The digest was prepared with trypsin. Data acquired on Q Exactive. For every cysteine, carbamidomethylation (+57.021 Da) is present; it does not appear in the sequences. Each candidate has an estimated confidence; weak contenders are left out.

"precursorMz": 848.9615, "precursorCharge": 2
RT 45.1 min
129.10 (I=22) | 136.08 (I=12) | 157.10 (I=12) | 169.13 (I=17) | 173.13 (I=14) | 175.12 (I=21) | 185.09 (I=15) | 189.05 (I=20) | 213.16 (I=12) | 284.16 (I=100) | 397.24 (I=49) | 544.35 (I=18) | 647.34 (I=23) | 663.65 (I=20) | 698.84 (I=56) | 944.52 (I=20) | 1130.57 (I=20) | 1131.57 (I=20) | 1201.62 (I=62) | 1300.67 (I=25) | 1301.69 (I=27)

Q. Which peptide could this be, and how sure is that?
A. SPVIVAADADVDVAAKR [firm]

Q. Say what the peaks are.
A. 157.10: a_2, 175.12: y_1, 185.09: b_2, 213.16: int(VI), 284.16: b_3, 397.24: b_4, 544.35: y_5, 944.52: y_9, 1130.57: y_11, 1131.57: y_11 isotope, 1201.62: y_12, 1300.67: y_13, 1301.69: y_13 isotope

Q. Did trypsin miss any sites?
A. 1 missed, following K16.

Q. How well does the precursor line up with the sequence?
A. Against the calculated m/z of 848.9651, the error is -4.2 ppm.